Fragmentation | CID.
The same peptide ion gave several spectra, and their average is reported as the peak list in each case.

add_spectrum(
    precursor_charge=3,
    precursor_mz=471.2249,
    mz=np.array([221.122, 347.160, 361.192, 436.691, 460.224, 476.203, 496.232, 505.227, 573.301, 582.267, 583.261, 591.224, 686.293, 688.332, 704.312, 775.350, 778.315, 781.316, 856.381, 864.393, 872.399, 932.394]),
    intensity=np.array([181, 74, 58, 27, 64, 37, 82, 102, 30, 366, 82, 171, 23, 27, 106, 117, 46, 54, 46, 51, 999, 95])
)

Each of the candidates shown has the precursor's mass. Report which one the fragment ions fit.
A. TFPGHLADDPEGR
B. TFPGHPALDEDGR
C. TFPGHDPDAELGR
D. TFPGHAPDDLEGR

TFPGHPALDEDGR, choice B. Matches among the b and y ions: 4 for A, 8 for B, 3 for C and 5 for D.

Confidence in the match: very strong
Fragment assignments: y8 = 872.399, y11^2+ = 582.267, a2 = 221.122, y5 = 591.224, y7 = 775.350, y6 = 704.312, y9^2+ = 505.227, y9-H2O^2+ = 496.232, y3 = 347.160, internal-PGHPA = 460.224, y4 = 476.203, internal-PGHPAL = 573.301, y6-H2O = 686.293